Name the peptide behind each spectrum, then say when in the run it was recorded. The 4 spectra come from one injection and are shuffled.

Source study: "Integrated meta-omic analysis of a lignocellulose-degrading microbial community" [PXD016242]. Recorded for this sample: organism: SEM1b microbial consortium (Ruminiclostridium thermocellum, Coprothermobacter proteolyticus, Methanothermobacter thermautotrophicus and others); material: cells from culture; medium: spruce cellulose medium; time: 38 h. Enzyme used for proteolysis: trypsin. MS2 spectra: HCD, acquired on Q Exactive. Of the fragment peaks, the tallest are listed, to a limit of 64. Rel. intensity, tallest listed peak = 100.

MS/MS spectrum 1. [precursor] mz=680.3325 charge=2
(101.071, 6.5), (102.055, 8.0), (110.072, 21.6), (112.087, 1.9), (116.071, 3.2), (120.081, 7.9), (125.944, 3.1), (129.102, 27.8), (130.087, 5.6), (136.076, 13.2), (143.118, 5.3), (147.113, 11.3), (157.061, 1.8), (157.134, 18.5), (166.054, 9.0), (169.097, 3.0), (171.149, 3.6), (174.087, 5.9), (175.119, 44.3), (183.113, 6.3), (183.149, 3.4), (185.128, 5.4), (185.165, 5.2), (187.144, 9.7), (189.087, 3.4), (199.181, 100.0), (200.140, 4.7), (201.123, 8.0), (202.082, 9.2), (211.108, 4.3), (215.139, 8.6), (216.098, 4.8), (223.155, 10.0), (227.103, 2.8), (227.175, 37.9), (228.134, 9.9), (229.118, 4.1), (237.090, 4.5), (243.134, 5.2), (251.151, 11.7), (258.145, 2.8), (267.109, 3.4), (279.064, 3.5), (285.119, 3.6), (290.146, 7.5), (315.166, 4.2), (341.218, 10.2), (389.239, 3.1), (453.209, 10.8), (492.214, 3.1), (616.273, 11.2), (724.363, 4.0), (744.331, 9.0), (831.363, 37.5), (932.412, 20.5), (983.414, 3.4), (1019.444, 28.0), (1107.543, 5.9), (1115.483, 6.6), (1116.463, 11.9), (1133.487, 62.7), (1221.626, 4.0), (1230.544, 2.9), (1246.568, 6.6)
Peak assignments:
175.119  y1
290.146  y2
453.209  y3
616.273  y4
744.331  y5
831.363  y6
932.412  y7
1019.444  y8
1133.487  y9
1246.568  y10
227.175  b2
341.218  b3
1115.483  y9-18
1116.463  y9-17
199.181  a2
174.087  int. NS-28
189.087  int. ST
200.140  int. LN-28
202.082  int. NS
216.098  int. SQ
228.134  int. LN
315.166  int. LNS
101.071  Q immonium
112.087  R-17 immonium
136.076  Y immonium
ID: LLNSTSQYYDR, probability 99%
tR = 18.3 min

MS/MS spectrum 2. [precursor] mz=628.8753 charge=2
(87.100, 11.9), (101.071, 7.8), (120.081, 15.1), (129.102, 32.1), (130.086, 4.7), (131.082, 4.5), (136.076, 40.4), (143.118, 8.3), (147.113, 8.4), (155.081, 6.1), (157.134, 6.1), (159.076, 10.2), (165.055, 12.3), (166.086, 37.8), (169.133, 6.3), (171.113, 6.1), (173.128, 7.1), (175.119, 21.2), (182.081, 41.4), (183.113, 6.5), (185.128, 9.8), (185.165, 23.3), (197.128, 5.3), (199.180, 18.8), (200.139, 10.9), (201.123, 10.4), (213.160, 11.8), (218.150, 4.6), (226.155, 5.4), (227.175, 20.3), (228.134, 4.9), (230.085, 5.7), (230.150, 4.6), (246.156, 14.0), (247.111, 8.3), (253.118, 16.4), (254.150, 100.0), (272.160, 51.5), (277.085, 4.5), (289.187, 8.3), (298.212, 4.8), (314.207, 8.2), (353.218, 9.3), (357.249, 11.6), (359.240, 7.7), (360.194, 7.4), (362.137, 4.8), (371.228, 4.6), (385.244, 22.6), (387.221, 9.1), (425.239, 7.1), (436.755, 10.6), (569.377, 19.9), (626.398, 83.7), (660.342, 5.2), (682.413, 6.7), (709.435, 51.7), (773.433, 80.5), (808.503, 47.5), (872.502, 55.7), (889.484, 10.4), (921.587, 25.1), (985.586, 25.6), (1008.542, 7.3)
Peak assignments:
175.119  y1
246.156  y2
359.240  y3
569.377  y5
626.398  y6
773.433  y7
387.221  y7(2+)
872.502  y8
436.755  y8(2+)
985.586  y9
159.076  b2
272.160  b3
385.244  b4
709.435  y7-64
808.503  y8-64
921.587  y9-64
254.150  b3-18
131.082  a2
357.249  a4
155.081  int. GP
157.134  int. LA-28
173.128  int. SI-28
183.113  int. SI-18
185.128  int. LA
185.165  int. LV-28
199.180  int. IL-28
201.123  int. SI
213.160  int. LV
227.175  int. IL
247.111  int. VM(+15.99)
298.212  int. LLA
314.207  int. SIL
360.194  int. LVM(+15.99)
ID: ASILVM(+15.99)GPLLAR, probability 99%
tR = 36.2 min

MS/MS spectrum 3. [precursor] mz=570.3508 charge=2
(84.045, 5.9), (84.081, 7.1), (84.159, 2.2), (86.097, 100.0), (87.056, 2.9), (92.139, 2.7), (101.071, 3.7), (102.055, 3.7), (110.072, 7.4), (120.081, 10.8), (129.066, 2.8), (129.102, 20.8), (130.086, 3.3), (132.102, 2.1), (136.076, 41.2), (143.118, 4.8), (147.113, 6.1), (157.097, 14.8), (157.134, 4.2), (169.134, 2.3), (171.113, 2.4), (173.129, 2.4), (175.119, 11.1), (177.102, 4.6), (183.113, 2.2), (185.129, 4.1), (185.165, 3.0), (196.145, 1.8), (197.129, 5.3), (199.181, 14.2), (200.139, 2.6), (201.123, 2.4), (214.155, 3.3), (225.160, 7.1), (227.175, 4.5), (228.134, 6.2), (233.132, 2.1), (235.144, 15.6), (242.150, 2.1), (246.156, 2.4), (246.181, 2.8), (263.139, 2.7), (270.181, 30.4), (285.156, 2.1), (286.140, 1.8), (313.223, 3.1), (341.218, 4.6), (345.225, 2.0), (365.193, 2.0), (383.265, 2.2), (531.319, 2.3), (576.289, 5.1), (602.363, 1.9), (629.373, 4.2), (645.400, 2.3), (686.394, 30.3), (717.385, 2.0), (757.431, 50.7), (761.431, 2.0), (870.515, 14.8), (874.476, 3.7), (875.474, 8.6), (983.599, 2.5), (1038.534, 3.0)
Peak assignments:
175.119  y1
246.156  y2
345.225  y3
629.373  y6
686.394  y7
757.431  y8
870.515  y9
983.599  y10
157.097  b2
270.181  b3
383.265  b4
129.102  a2
101.071  int. AG-28
129.066  int. AG
143.118  int. VA-28
157.134  int. IA-28
171.113  int. VA
185.129  int. IA
199.181  int. LI-28
200.139  int. NI-28
227.175  int. LI
228.134  int. NI
242.150  int. IAG
285.156  int. GNI
86.097  L/I immonium
87.056  N immonium
ID: GVLIAGGNIVAR, probability 99%
tR = 27.5 min

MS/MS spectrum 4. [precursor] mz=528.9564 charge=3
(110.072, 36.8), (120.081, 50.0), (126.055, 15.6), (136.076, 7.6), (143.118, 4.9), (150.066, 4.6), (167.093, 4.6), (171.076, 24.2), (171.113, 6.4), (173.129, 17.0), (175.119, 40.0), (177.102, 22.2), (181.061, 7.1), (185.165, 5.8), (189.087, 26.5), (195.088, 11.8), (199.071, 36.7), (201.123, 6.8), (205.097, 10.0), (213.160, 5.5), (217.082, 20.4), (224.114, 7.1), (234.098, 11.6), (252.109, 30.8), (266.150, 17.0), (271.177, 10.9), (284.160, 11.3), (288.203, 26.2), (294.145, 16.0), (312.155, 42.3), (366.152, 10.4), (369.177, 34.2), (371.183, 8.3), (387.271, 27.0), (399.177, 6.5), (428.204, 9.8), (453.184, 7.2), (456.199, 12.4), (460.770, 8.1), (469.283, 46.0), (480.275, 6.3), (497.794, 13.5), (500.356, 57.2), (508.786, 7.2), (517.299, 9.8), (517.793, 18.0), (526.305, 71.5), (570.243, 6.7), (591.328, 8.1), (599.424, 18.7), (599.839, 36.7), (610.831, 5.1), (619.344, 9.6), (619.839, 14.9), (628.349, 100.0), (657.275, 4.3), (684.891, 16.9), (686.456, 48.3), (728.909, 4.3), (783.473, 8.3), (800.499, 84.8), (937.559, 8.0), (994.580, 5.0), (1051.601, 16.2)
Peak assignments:
175.119  y1
288.203  y2
387.271  y3
500.356  y4
599.424  y5
686.456  y6
800.499  y7
937.559  y8
469.283  y8(2+)
994.580  y9
497.794  y9(2+)
1051.601  y10
526.305  y10(2+)
599.839  y11(2+)
628.349  y12(2+)
684.891  y13(2+)
217.082  b2
271.177  y2-17
783.473  y7-17
460.770  y8-17(2+)
517.299  y10-18(2+)
517.793  y10-17(2+)
591.328  y11-17(2+)
619.344  y12-18(2+)
619.839  y12-17(2+)
199.071  b2-18
312.155  b3-18
369.177  b4-18
189.087  a2
143.118  int. LG-28
167.093  int. GH-28
171.113  int. LG
173.129  int. SL-28
177.102  int. GF-28
185.165  int. VL-28
195.088  int. GH
201.123  int. SL
205.097  int. GF
213.160  int. VL
224.114  int. HN-28
252.109  int. HN
366.152  int. GGHN
399.177  int. FGGH
110.072  H immonium
120.081  F immonium
ID: ESLGFGGHNSVLVLR, probability 99%
tR = 30.4 min